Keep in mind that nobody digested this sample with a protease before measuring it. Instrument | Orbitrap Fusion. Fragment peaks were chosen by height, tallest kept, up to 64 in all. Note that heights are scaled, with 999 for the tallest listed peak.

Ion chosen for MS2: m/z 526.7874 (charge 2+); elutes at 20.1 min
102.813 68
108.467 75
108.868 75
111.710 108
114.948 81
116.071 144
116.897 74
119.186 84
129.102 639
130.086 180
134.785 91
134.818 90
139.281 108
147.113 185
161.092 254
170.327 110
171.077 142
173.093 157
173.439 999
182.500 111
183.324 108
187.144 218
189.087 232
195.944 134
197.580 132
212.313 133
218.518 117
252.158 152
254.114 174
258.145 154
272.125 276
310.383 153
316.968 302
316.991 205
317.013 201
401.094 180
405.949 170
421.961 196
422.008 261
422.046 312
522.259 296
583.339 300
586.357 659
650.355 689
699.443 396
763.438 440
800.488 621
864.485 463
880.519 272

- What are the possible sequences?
  1. STTIKVM[Oxidation]EK (very strong, 99%)

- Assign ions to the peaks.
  [(147.113, "y1"), (522.259, "y4"), (650.355, "y5"), (763.438, "y6"), (864.485, "y7"), (189.087, "b2"), (129.102, "y1-H2O"), (130.086, "y1-NH3"), (258.145, "y2-H2O"), (586.357, "y5-CH4SO"), (699.443, "y6-CH4SO"), (800.488, "y7-CH4SO"), (171.077, "b2-H2O"), (272.125, "b3-H2O"), (161.092, "a2")]

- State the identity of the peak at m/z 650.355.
  The annotation at m/z 650.355 is y5, which stands for the last 5 residues (KVMEK), charge 1+.